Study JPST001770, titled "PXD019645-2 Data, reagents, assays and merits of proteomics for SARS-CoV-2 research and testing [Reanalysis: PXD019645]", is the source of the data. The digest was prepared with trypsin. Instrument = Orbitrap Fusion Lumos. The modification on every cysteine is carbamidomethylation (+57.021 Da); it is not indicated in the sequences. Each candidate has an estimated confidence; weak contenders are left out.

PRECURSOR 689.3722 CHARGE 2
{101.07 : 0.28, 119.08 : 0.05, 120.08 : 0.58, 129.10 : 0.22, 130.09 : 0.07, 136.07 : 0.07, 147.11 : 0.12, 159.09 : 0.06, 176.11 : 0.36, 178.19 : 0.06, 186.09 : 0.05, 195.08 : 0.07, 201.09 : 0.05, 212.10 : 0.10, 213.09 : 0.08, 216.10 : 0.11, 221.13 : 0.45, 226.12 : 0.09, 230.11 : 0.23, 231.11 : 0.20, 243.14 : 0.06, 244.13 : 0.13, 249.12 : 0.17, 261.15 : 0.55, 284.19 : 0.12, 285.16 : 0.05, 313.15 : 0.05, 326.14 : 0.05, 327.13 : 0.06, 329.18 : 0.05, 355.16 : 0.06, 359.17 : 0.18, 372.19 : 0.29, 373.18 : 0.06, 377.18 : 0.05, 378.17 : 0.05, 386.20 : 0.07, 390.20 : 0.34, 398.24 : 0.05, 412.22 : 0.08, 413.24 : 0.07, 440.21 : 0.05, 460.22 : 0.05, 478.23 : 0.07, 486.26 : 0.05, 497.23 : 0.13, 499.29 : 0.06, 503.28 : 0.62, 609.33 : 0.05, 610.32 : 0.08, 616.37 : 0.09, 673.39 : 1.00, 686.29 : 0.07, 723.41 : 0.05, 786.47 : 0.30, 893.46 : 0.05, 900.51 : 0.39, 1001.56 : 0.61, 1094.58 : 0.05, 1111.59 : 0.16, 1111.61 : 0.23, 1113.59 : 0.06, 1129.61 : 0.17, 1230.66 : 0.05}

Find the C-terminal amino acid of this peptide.
K, that is, lysine.

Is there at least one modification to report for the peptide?
None.

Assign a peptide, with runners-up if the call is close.
FTQTNIGIIENK
Conf.: 0.99

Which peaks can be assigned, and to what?
101.07 [immonium Q]; 120.08 [immonium F]; 129.10 [y1-H2O]; 130.09 [y1-NH3]; 147.11 [y1]; 212.10 [internal TQ-H2O]; 216.10 [internal TN]; 221.13 [a2]; 230.11 [internal TQ]; 231.11 [b2-H2O]; 243.14 [internal IE]; 244.13 [y2-NH3]; 249.12 [b2]; 261.15 [y2]; 284.19 [internal IGI]; 285.16 [internal NIG]; 329.18 [internal TNI]; 359.17 [b3-H2O]; 372.19 [y3-H2O]; 377.18 [b3]; 386.20 [internal TNIG]; 390.20 [y3]; 398.24 [internal NIGI]; 413.24 [internal GIIE]; 460.22 [b4-H2O]; 478.23 [b4]; 486.26 [y4-NH3]; 503.28 [y4]; 673.39 [y6]; 786.47 [y7]; 900.51 [y8]; 1001.56 [y9]; 1111.61 [y10-H2O]; 1129.61 [y10]; 1230.66 [y11]

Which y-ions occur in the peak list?
y1, y2, y3, y4, y6, y7, y8, y9, y10 and y11.

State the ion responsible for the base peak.
At m/z 673.39: y6, corresponding to the last 6 residues (GIIENK), charge 1+.

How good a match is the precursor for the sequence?
Error -0.1 ppm vs. calculated m/z 689.3723.

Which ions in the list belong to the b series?
b2, b3 and b4.